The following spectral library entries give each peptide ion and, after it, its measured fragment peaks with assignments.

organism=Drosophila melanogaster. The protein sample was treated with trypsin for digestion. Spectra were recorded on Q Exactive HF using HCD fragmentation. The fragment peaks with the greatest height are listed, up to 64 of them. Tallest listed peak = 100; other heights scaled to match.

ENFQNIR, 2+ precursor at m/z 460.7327
70.066; 12
72.082; 10
83.474; 4
84.045; 47 "immonium E-H2O"
84.082; 6
85.908; 5
86.097; 16 "immonium L/I"
88.040; 6
96.313; 6
101.071; 6 "immonium Q"
102.056; 30 "a1"
110.072; 7
119.863; 4
120.081; 100 "immonium F"
123.703; 5
129.102; 5
136.076; 6
147.113; 8
157.061; 4
165.103; 7
173.129; 6
175.119; 49 "y1"
181.061; 10
191.118; 6
199.072; 12
209.055; 14
217.739; 15
226.082; 35 "b2-H2O"
233.163; 5
234.124; 5
244.093; 13 "b2"
276.134; 7 "int(FQ)"
288.203; 27 "y2"
303.462; 8
303.502; 12
328.129; 37
339.197; 5
345.156; 9
356.123; 10
373.150; 27 "b3-H2O"
385.219; 9 "y3-NH3"
402.246; 78 "y3"
496.257; 7
513.279; 50 "y4-NH3"
530.306; 74 "y4"
605.295; 5
641.801; 5
660.355; 5
677.375; 62 "y5"
687.356; 6
773.242; 5
791.429; 7
802.385; 9
834.393; 5
896.023; 5
Conf.: 99%

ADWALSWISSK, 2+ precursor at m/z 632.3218
96.319; 3
101.072; 3
102.055; 3
110.071; 4
115.087; 3
120.081; 9
129.103; 8 "y1-H2O"
130.066; 7
130.087; 5 "y1-NH3"
132.081; 3
136.076; 8
141.066; 8
147.113; 8 "y1"
159.078; 5 "a2"
159.092; 100 "immonium W"
159.108; 3
170.060; 5
171.113; 3
175.120; 3
185.164; 3
187.071; 5 "b2"
187.087; 7
187.144; 4
197.128; 4
199.180; 3
215.139; 6
218.320; 4
230.129; 9 "int(WA-CO)"
234.145; 10 "y2"
241.097; 3
243.135; 3
256.094; 6
258.123; 10 "int(WA)"
274.119; 14 "int(SW)"
284.103; 3
302.113; 6 "int(DW)"
303.465; 6
303.506; 3
310.211; 4
321.177; 36 "y3"
321.216; 4
355.139; 8 "b3-H2O"
369.190; 5 "int(LSW-H2O)"
371.199; 3
373.151; 32 "b3"
387.204; 9 "int(LSW)"
434.262; 17 "y4"
440.226; 4
441.215; 4
444.188; 18 "b4"
458.240; 4 "int(WALS)"
512.257; 3
530.779; 3 "y9-NH3^2+"
620.342; 17 "y5"
689.366; 3 "y6-H2O"
707.372; 48 "y6"
788.432; 9
802.446; 5 "y7-H2O"
820.458; 58 "y7"
873.479; 4 "y8-H2O"
891.494; 49 "y8"
935.492; 8
1048.581; 3
1077.577; 9 "y9"
Conf.: 99%

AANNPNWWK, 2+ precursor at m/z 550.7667
84.045; 14
84.082; 23 "immonium K-NH3"
85.917; 8
86.097; 65
87.056; 30 "immonium N"
87.224; 6
88.040; 10
96.326; 7
102.055; 12
108.739; 7
110.071; 15
115.087; 34 "a2"
120.081; 17
123.718; 7
129.103; 24 "y1-H2O"
130.065; 10
130.087; 22 "y1-NH3"
136.076; 12
141.066; 8
142.028; 9
143.082; 30 "b2"
143.118; 12
147.077; 8
147.113; 29 "y1"
159.092; 10 "immonium W"
171.114; 9
172.072; 8
184.072; 11
186.088; 15
199.183; 6
200.988; 6
201.100; 10
201.122; 8
204.135; 12
212.103; 19
216.098; 12
223.477; 7
226.082; 8
229.094; 11
230.054; 8
239.118; 7 "b3-H2O"
244.093; 15
245.114; 12
257.126; 8 "b3"
273.110; 10
274.105; 8
294.147; 13
303.481; 61
326.145; 11 "int(NNP)"
333.193; 24 "y2"
398.183; 22 "int(PNW)"
440.188; 7 "int(NNPN)"
515.320; 11
519.271; 15 "y3"
556.267; 10
614.368; 9
633.328; 9
657.386; 9
674.364; 8
710.358; 8
730.369; 100 "y5"
857.505; 8
958.447; 12 "y7"
Conf.: 99%